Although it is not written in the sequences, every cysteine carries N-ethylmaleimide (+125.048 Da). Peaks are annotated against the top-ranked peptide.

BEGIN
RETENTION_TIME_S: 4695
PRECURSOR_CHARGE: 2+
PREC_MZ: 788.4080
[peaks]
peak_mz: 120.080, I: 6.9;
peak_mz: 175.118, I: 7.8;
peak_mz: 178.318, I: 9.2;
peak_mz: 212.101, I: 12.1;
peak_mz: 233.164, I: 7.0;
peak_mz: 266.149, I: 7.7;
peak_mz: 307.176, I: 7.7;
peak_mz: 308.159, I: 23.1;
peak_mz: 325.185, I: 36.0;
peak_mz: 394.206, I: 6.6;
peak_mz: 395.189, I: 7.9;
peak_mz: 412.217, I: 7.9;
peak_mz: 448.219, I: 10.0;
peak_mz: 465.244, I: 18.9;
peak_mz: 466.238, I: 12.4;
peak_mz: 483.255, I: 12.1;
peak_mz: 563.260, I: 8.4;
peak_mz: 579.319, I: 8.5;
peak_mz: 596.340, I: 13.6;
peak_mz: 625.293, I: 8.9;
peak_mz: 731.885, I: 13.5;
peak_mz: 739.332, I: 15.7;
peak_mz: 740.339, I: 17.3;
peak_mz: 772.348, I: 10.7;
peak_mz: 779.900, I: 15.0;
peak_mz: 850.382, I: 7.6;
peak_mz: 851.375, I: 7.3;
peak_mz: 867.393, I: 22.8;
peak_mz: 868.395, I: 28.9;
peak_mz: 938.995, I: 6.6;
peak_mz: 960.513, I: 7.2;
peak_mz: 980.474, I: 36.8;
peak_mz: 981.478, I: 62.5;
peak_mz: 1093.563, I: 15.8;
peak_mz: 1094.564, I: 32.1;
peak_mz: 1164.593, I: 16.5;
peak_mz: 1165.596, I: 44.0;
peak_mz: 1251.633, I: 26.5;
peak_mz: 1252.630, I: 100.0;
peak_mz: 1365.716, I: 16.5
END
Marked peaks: y(1) = 175.12 | y(5) = 625.29 | y(6) = 739.33 | y(7) = 867.39 | y(8) = 980.47 | y(9) = 1093.56 | y(10) = 1164.59 | y(11) = 1251.63 | b(2) = 212.10 | b(3) = 325.19 | b(4) = 412.22 | b(5) = 483.26 | b(6) = 596.34 | b(3)-H2O = 307.18 | b(3)-NH3 = 308.16 | b(4)-H2O = 394.21 | b(4)-NH3 = 395.19 | b(5)-H2O = 465.24 | b(6)-NH3 = 579.32 | precursor-NH3++ = 779.90 | imm(F) = 120.08
Match: NPISAILQNSDFTR
Est. probability: 0.99
Lower-ranked matches: n/a
Modifications: none; Calculated mass: 1574.8053 Da; Matched intensity: 44%; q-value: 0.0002; Order not shown by the fragments: N1-P2, S10-T13

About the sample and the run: Organisms in this study: Yarrowia lipolytica and Rhodotorula toruloides. Conditions of this sample: strain: IFO0880; material: cells; method: label-free data-dependent acquisition, Orbitrap Fusion Lumos. For digestion, trypsin was used. Dissociation method: HCD.